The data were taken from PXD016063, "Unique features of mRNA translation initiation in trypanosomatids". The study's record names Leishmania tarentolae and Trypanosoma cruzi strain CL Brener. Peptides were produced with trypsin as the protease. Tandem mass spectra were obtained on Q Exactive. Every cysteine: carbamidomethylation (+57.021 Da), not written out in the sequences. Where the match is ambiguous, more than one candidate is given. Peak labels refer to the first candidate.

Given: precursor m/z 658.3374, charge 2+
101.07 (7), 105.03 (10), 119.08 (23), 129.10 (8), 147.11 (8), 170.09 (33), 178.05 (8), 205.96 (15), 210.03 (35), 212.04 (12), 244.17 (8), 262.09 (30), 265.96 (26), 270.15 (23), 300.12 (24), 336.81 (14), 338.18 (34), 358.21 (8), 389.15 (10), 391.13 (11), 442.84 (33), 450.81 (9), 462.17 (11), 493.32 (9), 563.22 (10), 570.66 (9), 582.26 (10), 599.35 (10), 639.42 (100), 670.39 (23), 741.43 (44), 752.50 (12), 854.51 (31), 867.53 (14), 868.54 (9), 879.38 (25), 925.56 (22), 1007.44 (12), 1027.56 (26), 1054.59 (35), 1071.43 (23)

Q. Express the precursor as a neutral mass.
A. The m/z less the proton mass (1.00728), all multiplied by 2, is 1314.660 Da.

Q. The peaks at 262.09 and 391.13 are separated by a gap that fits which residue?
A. They sit 129.04 apart, and that matches glutamate (E) (residue mass 129.04).

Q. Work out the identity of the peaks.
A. 147.11 = y1 +K, 244.17 = y2 +P, 358.21 = y3 +N, 599.35 = y6 +AVA, 670.39 = y7 +A, 741.43 = y8 +A, 854.51 = y9 +L, 925.56 = y10 +A, 1054.59 = y11 +E, 262.09 = b2 +TC, 391.13 = b3 +E, 462.17 = b4 +A, 129.10 = y1-H2O

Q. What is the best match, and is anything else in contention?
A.
#1 TCEALAAAVANPK, confident, 99%
Looks chimeric with: SSICDIPPKGLK (2+, m/z 657.86): 563.22 = b5, 639.42 = y6, 752.50 = y7, 867.53 = y8, 1027.56 = y9